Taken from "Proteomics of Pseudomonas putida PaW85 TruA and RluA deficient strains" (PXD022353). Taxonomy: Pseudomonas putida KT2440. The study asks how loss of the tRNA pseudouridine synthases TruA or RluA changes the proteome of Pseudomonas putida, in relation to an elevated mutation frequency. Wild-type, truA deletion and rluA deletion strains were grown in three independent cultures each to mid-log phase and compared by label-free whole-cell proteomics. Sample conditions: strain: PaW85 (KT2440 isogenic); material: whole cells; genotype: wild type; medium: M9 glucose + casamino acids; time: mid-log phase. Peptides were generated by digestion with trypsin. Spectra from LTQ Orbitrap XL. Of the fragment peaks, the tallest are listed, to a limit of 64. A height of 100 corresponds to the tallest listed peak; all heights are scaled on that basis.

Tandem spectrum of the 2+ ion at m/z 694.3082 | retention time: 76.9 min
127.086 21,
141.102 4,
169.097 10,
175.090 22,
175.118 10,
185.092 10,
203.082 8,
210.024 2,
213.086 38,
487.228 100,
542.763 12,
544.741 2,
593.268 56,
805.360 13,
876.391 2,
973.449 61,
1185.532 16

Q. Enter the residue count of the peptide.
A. A total of 12 residues.

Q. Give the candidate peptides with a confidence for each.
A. AMPDPAC[+57.0215]QVNER
Estimated confidence: secure, 99%

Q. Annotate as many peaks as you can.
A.
ion	m/z
internal PA-CO	141.102
internal PA	169.097
a(2)	175.090
y(1)	175.118
internal PD-CO	185.092
b(2)	203.082
internal PD	213.086
y(8)^2	487.228
y(9)^2	544.741
y(10)^2	593.268
y(6)	805.360
y(7)	876.391
y(8)	973.449
y(10)	1185.532

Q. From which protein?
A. AsmA domain-containing protein (PP_0287, Q88R47), residues 667 to 678.